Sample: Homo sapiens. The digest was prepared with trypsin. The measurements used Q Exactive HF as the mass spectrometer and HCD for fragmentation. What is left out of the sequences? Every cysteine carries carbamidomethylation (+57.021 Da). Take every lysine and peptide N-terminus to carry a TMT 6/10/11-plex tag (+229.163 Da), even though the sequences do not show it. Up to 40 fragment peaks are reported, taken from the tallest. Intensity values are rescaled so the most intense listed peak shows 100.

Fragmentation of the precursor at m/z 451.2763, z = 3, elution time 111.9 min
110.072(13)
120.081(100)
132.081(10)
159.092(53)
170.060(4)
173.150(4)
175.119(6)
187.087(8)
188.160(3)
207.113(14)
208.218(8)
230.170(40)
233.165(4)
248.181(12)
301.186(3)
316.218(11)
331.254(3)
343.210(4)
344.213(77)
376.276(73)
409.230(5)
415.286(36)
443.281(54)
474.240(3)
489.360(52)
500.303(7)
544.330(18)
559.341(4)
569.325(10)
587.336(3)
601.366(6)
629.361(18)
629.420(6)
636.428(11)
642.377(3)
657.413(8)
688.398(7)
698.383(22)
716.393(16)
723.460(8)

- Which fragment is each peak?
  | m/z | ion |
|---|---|
| 120.081 | immonium F |
| 159.092 | immonium W |
| 230.170 | intact tag |
| 316.218 | a1 |
| 344.213 | b1 |
| 376.276 | y1 |
| 415.286 | a2 |
| 443.281 | b2 |
| 489.360 | y2 |
| 601.366 | a3 |
| 629.361 | b3 |
| 636.428 | y3 |
| 688.398 | a4 |
| 698.383 | b4-H2O |
| 716.393 | b4 |
| 723.460 | y4 |

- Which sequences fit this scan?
  NVWSFLK
Chance of being right: 0.99
Other possibilities: none

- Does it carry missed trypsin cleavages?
  No missed cleavages.

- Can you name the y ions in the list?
  y1, y2, y3 and y4.